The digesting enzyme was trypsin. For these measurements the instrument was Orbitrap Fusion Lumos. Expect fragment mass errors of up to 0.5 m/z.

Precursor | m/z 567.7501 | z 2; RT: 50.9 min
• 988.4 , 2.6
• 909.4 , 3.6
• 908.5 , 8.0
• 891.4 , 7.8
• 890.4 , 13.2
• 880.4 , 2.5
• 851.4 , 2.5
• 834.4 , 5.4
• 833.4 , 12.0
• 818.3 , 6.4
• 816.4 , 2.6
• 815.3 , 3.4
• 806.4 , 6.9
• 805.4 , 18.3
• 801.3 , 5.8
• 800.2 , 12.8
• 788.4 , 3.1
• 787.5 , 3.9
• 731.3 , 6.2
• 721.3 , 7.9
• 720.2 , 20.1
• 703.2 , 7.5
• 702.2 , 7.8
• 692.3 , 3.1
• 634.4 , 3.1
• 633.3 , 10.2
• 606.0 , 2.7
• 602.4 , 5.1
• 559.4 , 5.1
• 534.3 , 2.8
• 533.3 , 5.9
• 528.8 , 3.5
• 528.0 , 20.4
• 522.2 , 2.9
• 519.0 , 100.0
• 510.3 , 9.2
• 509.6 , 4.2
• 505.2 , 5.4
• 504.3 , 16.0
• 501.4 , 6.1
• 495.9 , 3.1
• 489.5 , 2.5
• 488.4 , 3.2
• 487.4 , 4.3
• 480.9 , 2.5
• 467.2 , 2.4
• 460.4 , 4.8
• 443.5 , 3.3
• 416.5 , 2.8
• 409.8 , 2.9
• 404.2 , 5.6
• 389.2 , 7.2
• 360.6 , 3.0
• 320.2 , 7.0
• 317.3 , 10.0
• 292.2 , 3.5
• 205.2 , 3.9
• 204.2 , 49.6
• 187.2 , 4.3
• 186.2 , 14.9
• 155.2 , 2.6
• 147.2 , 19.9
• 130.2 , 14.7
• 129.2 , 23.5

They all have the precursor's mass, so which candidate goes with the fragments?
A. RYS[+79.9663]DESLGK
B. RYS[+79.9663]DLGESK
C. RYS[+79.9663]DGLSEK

A (RYS[+79.9663]DESLGK).

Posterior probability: 99%
Assigned peaks: 147.2 [y1], 204.2 [y2], 317.3 [y3], 404.2 [y4], 533.3 [y5], 815.3 [y7], 320.2 [b2], 602.4 [b4], 731.3 [b5], 818.3 [b6], 988.4 [b8], 186.2 [y2-H2O], 880.4 [y8-H3PO4], 389.2 [b3-H3PO4], 504.3 [b4-H3PO4], 633.3 [b5-H3PO4], 720.2 [b6-H3PO4], 800.2 [b6-H2O], 833.4 [b7-H3PO4], 890.4 [b8-H3PO4], 292.2 [a2], 129.2 [a1 or y1-H2O], 519.0 [precursor-H3PO4^2+], 505.2 [b4-H3PO4 M+1], 534.3 [y5 M+1], 634.4 [b5-H3PO4 M+1], 721.3 [b6-H3PO4 M+1], 834.4 [b7-H3PO4 M+1], 891.4 [b8-H3PO4 M+1]